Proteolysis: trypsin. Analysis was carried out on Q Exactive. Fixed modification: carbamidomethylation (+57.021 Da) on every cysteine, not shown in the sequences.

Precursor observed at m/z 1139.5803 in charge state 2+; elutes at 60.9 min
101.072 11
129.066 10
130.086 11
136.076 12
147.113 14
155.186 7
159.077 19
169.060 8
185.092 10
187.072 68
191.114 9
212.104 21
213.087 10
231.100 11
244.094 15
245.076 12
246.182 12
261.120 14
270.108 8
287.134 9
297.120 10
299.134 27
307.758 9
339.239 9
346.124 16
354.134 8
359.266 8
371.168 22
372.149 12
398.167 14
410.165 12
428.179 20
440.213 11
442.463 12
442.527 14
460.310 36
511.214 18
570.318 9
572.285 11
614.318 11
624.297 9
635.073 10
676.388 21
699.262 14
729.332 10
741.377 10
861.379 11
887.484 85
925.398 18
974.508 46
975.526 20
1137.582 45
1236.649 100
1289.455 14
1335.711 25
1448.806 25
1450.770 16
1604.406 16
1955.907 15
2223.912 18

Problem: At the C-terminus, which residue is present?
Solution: It is lysine (K).

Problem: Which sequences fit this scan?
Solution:
1. GEGQTEDILVVYSPNSETLVK, probability 99%

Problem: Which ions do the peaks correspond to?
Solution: 147.113: y1, 246.182: y2, 359.266: y3, 460.310: y4, 676.388: y6, 887.484: y8, 974.508: y9, 1137.582: y10, 1236.649: y11, 1335.711: y12, 1448.806: y13, 187.072: b2, 244.094: b3, 372.149: b4, 130.086: y1-NH3, 169.060: b2-H2O, 699.262: b7-H2O, 159.077: a2, 185.092: internal SP, 212.104: internal PN, 213.087: internal TE-H2O, 231.100: internal TE, 245.076: internal ED, 287.134: internal GQT, 299.134: internal SPN, 346.124: internal TED, 428.179: internal PNSE, 101.072: Q immonium, 136.076: Y immonium